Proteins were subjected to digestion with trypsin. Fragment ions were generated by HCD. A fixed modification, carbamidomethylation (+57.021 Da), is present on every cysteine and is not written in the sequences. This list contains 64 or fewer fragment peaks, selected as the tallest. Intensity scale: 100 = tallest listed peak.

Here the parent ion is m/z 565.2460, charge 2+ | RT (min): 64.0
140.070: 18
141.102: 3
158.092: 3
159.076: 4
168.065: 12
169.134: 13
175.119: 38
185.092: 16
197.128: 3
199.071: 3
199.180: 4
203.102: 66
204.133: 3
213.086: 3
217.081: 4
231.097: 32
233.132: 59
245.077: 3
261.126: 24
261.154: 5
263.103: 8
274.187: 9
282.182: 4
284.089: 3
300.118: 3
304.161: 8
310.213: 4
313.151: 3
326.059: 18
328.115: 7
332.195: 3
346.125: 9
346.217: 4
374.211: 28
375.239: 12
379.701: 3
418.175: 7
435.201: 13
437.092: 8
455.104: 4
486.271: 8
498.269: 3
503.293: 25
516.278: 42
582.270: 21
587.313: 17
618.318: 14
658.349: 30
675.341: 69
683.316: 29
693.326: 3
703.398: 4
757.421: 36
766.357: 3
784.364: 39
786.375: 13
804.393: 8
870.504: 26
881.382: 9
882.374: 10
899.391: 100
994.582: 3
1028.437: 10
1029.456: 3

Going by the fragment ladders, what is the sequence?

Precursor at m/z 565.2460 and 2+, hence neutral mass 1128.477 Da.

Series: y; read from: C-terminus; start: water plus a proton (19.018):
y1 175.119: +156.101 = R
y2 304.161: +129.042 = E
y3 435.201: +131.040 = M
y4 582.270: +147.069 = F
y5 683.316: +101.046 = T
y6 784.364: +101.048 = T
y7 899.391: +115.027 = D
y8 1028.437: +129.046 = E
Spacing between the final y ion and MH+: 101.05 = T

Take a proton (1.007) as the start and read the b series from the N-terminus:
b2 231.097: +230.090 = a gap, perhaps E + T, or M + V
b3 346.125: +115.028 = D

Record: peptide TEDTTFMER, matched; mass 1128.476 Da, calculated.

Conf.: very high
Explained peaks: y_1 175.119 | y_2 304.161 | y_3 435.201 | y_4 582.270 | y_5 683.316 | y_6 784.364 | y_7 899.391 | y_8 1028.437 | b_2 231.097 | b_3 346.125 | y_1-NH3 158.092 | y_3-NH3 418.175 | y_6-H2O 766.357 | y_7-H2O 881.382 | y_7-NH3 882.374 | b_2-H2O 213.086 | b_3-H2O 328.115 | a_2 203.102 | DT-H2O internal 199.071 | DT internal 217.081 | ED internal 245.077
Looks chimeric with: M(ox)IIVAAPSGAGK [z=2] - y_2 204.133 | b_2 261.126 | y_4 332.195 | b_3 374.211 | y_6 516.278 | y_7 587.313 | y_8 658.349 | y_9 757.421 | y_10 870.504